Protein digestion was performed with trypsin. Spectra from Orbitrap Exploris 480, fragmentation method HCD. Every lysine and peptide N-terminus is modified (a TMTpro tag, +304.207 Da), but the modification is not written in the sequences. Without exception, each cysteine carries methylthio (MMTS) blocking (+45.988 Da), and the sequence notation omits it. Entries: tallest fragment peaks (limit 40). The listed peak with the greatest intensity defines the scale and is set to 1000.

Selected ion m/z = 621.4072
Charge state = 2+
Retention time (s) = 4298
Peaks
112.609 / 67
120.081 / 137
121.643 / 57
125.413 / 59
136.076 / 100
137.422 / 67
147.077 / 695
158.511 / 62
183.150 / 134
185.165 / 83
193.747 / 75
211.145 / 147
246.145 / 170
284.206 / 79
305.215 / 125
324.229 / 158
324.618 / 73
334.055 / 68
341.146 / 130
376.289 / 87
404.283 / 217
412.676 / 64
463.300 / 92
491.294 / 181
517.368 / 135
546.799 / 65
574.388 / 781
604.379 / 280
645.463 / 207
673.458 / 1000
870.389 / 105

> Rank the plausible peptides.
VLGVPIIVQ (prob. 99%)

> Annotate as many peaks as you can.
673.458: b4
574.388: b3
147.077: y1
404.283: b1
645.463: a4
246.145: y2
324.229: internal PII
211.145: internal PI
517.368: b2
183.150: internal PI-CO
305.215: whole tag
376.289: a1